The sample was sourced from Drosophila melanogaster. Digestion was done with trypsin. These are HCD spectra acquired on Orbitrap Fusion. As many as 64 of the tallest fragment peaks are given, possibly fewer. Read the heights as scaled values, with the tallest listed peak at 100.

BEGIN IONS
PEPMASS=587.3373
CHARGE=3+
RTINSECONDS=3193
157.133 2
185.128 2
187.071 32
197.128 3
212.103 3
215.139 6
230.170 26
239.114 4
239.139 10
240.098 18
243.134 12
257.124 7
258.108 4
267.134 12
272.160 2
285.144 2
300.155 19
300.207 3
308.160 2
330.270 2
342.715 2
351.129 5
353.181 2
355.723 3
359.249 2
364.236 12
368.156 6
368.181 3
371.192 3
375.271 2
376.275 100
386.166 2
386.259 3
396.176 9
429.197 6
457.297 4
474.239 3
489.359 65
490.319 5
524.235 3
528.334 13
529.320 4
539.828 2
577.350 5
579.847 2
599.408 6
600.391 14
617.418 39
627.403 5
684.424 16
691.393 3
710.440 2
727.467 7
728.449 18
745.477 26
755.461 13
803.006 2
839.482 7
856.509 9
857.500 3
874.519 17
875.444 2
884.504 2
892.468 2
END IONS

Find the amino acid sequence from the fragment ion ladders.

Precursor: m/z 587.3373; charge: 3+; neutral mass: 1758.990 Da.

y ions in order from the C-terminus, measured from water plus a proton (19.018):
y1 376.275: +357.257 = K(+229.16)
y2 490.319: +114.044 = N
y3 577.350: +87.031 = S
y4 691.393: +114.043 = N
y6 892.468: +201.075 = tentatively N + S, order unknown
Remaining mass between the last y ion and MH+: 867.53 = a stretch that the mass alone does not identify

From the N-terminus, the b series, with one proton (1.007) as its origin:
b? 386.259: +385.252 = tentatively R, or G + V, after taking off the terminal +229.16, order unknown
b? 457.297: +71.038 = A
b? 528.334: +71.037 = A
b? 627.403: +99.069 = V
b? 684.424: +57.021 = G
b? 755.461: +71.037 = A

Joining the ladders at b 755.461 and y 892.468: 113.08 = L/I

Partial sequence: <385.252>AAVGAL<201.075>NSNK[+229.1629]. L stands for leucine or isoleucine, which have the same mass.

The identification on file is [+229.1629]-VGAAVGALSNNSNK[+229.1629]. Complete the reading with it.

The gap of 385.252 is [+229.1629]-VG, calculated 385.253.
The gap of 201.075 is SN, calculated 201.075.
Calculated mass 1758.999 Da; observed 1758.990 Da.

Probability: 99%
Annotation:
376.28  y1
490.32  y2
577.35  y3
691.39  y4
892.47  y6
386.26  b2
457.30  b3
528.33  b4
627.40  b5
684.42  b6
755.46  b7
359.25  y1-NH3
875.44  y6-NH3
599.41  a5
727.47  a7
272.16  int. ALS
230.17  cleaved tag